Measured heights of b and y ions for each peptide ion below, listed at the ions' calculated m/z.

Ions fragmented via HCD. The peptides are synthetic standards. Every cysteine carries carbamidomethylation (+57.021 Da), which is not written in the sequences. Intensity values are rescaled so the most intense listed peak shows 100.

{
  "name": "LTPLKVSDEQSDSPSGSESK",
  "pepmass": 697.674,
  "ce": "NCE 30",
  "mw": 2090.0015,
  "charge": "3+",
  "mz_array": [147.113,215.139,234.145,346.167,363.187,389.682,450.219,507.241,554.741,594.273,691.326,778.358,833.874,890.416,893.385,938.942,980.417,989.466,1108.475,1237.518,1352.545,1439.577,1538.645],
  "intensity_array": [6,63,17,38,4,10,6,13,2,24,95,47,19,10,33,100,46,5,4,6,3,11,7],
  "label": ["y1+","b2+","y2+","y7++","y3+","y8++","y4+","y5+","y11++","y6+","y7+","y8+","y16++","y17++","y9+","y18++","y10+","y19++","y11+","y12+","y13+","y14+","y15+"]
}

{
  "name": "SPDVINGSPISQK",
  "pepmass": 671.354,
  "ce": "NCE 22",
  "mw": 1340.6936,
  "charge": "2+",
  "mz_array": [147.113,185.092,275.171,300.119,362.203,399.187,472.264,475.287,512.271,572.340,579.312,626.314,627.838,659.372,683.336,716.394,770.368,830.437,943.521,980.505,1042.589,1067.537,1157.616,1195.595],
  "intensity_array": [12,7,9,37,32,92,2,2,56,33,5,25,21,15,5,50,14,100,96,15,14,3,12,4],
  "label": ["y1+","b2+","y2+","b3+","y3+","b4+","y9++","y4+","b5+","y5+","y11++","b6+","y12++","y6+","b7+","y7+","b8+","y8+","y9+","b10+","y10+","b11+","y11+","b12+"]
}

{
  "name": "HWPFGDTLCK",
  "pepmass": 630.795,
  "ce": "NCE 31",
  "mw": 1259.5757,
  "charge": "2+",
  "mz_array": [147.113,307.143,324.146,420.228,421.185,469.226,521.275,562.266,568.267,636.302,693.324,740.315,840.392,841.363,937.445,954.447,1114.477,1123.524],
  "intensity_array": [4,14,73,4,1,4,11,4,1,2,10,1,6,3,100,3,1,8],
  "label": ["y1+","y2+","b2+","y3+","b7++","y8++","y4+","y9++","b4+","y5+","y6+","b6+","y7+","b7+","y8+","b8+","b9+","y9+"]
}

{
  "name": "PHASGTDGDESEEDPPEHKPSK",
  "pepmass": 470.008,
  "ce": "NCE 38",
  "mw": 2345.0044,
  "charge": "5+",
  "mz_array": [147.113,197.098,225.608,234.145,235.119,298.679,306.156,307.171,331.198,333.646,362.156,393.188,411.727,419.670,450.210,459.293,460.253,517.767,551.257,582.288,596.352,666.284,723.306,725.394,822.447,838.333,919.500,967.375],
  "intensity_array": [9,2,2,10,43,2,9,5,28,4,3,5,22,6,14,9,100,3,8,2,7,5,6,5,20,9,16,3],
  "label": ["y1+","b4++","b5++","y2+","b2+","y5++","b3+","y8+++","y3+","b7++","b8++","b4+","y7++","b9++","b5+","y4+","y8++","y9++","b6+","y10++","y5+","b7+","b8+","y6+","y7+","b9+","y8+","b10+"]
}

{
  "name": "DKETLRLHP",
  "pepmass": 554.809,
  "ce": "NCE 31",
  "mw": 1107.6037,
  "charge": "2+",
  "mz_array": [116.071,244.129,253.130,373.172,433.248,497.277,522.315,635.399,736.446,743.405,856.489,865.489,993.548],
  "intensity_array": [29,7,4,5,2,100,2,5,15,4,6,23,25],
  "label": ["y1+","b2+","y2+","b3+","y7++","b8++","y4+","y5+","y6+","b6+","b7+","y7+","b8+"]
}

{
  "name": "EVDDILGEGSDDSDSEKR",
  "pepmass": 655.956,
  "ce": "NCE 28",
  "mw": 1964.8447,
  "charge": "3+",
  "mz_array": [175.119,229.118,303.214,344.145,361.177,432.257,459.172,476.204,519.289,519.720,548.231,572.256,612.752,634.315,641.263,685.340,697.805,721.348,754.347,811.861,836.374,869.374,918.908,951.401,1038.433,1095.455,1224.497,1281.519],
  "intensity_array": [5,8,7,9,2,1,6,2,5,4,27,4,10,3,100,2,86,8,13,8,6,38,2,5,3,11,1,6],
  "label": ["y1+","b2+","y2+","b3+","y6++","y3+","b4+","y8++","y4+","y9++","y10++","b5+","y11++","y5+","y12++","b6+","y13++","y6+","y14++","y15++","y7+","y16++","y17++","y8+","y9+","y10+","y11+","y12+"]
}

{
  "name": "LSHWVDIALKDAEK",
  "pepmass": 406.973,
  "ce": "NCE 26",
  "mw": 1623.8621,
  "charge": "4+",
  "mz_array": [147.113,169.595,201.123,262.634,276.155,295.661,338.182,347.193,352.203,369.682,387.721,444.263,462.219,475.589,501.777,504.600,524.262,551.311,590.314,623.330,644.351,675.364,703.398,738.357,774.436,851.441,887.520,922.478,1002.547,1101.615],
  "intensity_array": [12,1,12,1,1,4,6,9,8,4,20,22,16,11,16,100,4,11,19,3,31,1,16,18,17,3,2,4,7,1],
  "label": ["y1+","b3++","b2+","b4++","y2+","y5++","b3+","y3+","y6++","b6++","y7++","y8++","y4+","y12+++","y9++","y13+++","b4+","y10++","y5+","b5+","y11++","b12++","y6+","b6+","y7+","b7+","y8+","b8+","y9+","y10+"]
}

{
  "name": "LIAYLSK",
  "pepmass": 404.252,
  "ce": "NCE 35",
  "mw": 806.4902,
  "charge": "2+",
  "mz_array": [147.113,227.175,234.145,347.229,510.292,581.329,694.413],
  "intensity_array": [73,20,92,45,32,100,29],
  "label": ["y1+","b2+","y2+","y3+","y4+","y5+","y6+"]
}

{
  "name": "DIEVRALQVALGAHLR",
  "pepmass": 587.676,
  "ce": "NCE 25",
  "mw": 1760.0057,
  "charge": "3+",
  "mz_array": [175.119,213.135,229.118,277.164,288.203,333.706,358.161,369.224,418.759,425.262,457.229,463.259,496.299,512.793,548.311,553.320,604.854,633.364,652.899,666.405,684.367,702.433,737.442,766.955,793.954,797.452,836.510,925.510,1024.579,1095.616],
  "intensity_array": [9,3,22,11,6,22,6,17,10,11,4,51,14,61,42,100,8,6,6,59,6,17,47,56,4,14,13,31,16,20],
  "label": ["y1+","y3++","b2+","y5++","y2+","y6++","b3+","y7++","y8++","y3+","b4+","b8++","y4+","b9++","b10++","y5+","b11++","b12++","y12++","y6+","b6+","y13++","y7+","y14++","b15++","b7+","y8+","b8+","b9+","b10+"]
}

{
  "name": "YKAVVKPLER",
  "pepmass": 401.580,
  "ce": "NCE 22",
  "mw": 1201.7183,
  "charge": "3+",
  "mz_array": [175.119,257.653,292.166,304.162,321.700,345.221,363.203,371.235,393.747,417.246,420.769,456.287,462.271,514.298,514.811,520.335,561.340,642.393,689.434,741.462],
  "intensity_array": [10,36,13,2,4,4,3,3,2,5,7,100,6,47,1,22,13,4,4,3],
  "label": ["y1+","y4++","b2+","y2+","y5++","b6++","b3+","y6++","b7++","y3+","y7++","y8++","b4+","y4+","b9++","y9++","b5+","y5+","b6+","y6+"]
}